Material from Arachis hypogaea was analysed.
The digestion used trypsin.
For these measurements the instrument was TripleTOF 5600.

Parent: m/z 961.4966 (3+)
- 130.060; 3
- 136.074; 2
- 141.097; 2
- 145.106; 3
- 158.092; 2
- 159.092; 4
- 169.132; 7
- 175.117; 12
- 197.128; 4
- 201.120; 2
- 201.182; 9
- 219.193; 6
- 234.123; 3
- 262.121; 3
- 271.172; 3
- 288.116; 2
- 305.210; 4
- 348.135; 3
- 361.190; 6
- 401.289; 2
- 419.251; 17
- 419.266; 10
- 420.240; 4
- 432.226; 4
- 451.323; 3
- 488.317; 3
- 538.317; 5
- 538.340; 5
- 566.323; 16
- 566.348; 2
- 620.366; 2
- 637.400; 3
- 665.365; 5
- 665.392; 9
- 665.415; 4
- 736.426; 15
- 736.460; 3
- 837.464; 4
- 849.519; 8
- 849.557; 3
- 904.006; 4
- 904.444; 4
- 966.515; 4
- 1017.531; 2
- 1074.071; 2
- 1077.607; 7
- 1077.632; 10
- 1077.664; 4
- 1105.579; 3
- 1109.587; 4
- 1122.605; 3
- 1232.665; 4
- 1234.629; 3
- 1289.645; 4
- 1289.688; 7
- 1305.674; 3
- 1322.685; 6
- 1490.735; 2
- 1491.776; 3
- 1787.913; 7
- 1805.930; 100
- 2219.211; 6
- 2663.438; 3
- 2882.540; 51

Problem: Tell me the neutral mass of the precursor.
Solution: The value is 2881.468 Da, the product of (m/z − 1.00728) and 3.

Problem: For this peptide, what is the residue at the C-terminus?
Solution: R, arginine.

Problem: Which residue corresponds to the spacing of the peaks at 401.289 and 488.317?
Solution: A difference of 87.028 is observed; it matches serine (S), residue mass 87.032.

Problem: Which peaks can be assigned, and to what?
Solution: {"175.12": "y1+", "401.29": "y3+", "488.32": "y4+", "837.46": "y6+", "966.52": "y7+", "1122.61": "y8+", "1322.69": "y10+", "1805.93": "y15+", "1017.53": "y17++", "1074.07": "y18++", "1109.59": "y19++", "1232.67": "y21++", "419.25": "b1+", "566.32": "b2+", "665.39": "b3+", "736.43": "b4+", "849.52": "b5+", "1077.63": "b7+", "158.09": "y1-NH3+", "271.17": "y2-NH3+", "1105.58": "y8-NH3+", "1234.63": "y9-NH3+", "1305.67": "y10-NH3+", "1490.74": "y12-H2O+", "1787.91": "y15-H2O+", "1289.65": "b20-NH3++", "538.34": "a2+", "637.40": "a3+", "2882.54": "p+", "169.13": "int. PV-CO", "197.13": "int. PV", "136.07": "imm Y", "159.09": "imm W"}

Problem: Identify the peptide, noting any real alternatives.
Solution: [iTRAQ8plex]-NFVAILDPVTGEAEREYWSLLR (prob. 99%)